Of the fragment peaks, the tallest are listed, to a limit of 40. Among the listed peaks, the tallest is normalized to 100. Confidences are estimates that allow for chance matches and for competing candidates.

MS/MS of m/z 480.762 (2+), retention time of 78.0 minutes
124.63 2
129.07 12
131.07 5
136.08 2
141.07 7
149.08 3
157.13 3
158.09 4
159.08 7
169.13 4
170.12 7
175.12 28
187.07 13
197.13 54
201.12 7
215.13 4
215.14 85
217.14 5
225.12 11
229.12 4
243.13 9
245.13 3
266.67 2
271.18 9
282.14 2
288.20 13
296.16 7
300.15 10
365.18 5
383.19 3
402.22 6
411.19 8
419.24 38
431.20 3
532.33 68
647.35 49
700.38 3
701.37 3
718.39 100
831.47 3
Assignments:
175.12	y1 +R
288.20	y2 +L
419.24	y3 +M
532.33	y4 +I
266.67	y4++
647.35	y5 +D
718.39	y6 +A
831.47	y7 +I
243.13	b2 +EI
158.09	y1-NH3
271.18	y2-NH3
402.22	y3-NH3
700.38	y6-H2O
225.12	b2-H2O
296.16	b3-H2O
411.19	b4-H2O
215.14	a2
159.08	int. AD-CO
187.07	int. AD
201.12	int. DI-CO
217.14	int. IM-CO
229.12	int. DI
245.13	int. IM
300.15	int. IAD
431.20	int. ADIM
Candidate: EIADIMLR
Conf.: 0.99
Modifications: none; Formula: C41H73N11O13S; Intensity explained: 81%; Cleavages seen: 7 of 7; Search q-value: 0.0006; Residues whose order the peaks leave open: none

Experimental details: Sample organism: Marchantia polymorpha. The protein sample was treated with trypsin for digestion. MS/MS on Orbitrap Exploris 480, fragmentation by HCD.